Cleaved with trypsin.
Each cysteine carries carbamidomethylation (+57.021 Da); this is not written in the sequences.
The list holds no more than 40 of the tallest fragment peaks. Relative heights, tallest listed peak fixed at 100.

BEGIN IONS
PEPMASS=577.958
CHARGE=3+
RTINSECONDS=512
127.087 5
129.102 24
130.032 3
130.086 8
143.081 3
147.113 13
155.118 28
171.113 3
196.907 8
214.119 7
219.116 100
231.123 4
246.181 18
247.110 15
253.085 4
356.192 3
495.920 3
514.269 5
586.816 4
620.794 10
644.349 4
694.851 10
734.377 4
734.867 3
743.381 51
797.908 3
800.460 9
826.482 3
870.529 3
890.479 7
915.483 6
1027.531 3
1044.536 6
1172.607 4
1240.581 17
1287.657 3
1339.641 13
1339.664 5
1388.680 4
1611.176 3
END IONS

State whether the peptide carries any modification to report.
Yes, record oxidation on M1.

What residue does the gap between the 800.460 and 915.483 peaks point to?
Delta = 115.023; match: aspartate (D) (residue mass 115.027).

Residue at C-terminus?
Lysine, K.

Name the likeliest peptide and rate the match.
M(ox)VPTDKEDRPATEVK
Estimated probability: 99%

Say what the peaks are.
129.10 y1-H2O+; 130.09 y1-NH3+; 147.11 y1+; 219.12 a2+; 246.18 y2+; 247.11 b2+; 495.92 y13+++; 586.82 y10++; 644.35 y6+; 694.85 y12++; 734.38 y13-H2O++; 734.87 y13-NH3++; 743.38 y13++; 800.46 y7+; 915.48 y8+; 1044.54 y9+; 1172.61 y10+; 1287.66 y11+; 1339.64 b12-H2O+; 1388.68 y12+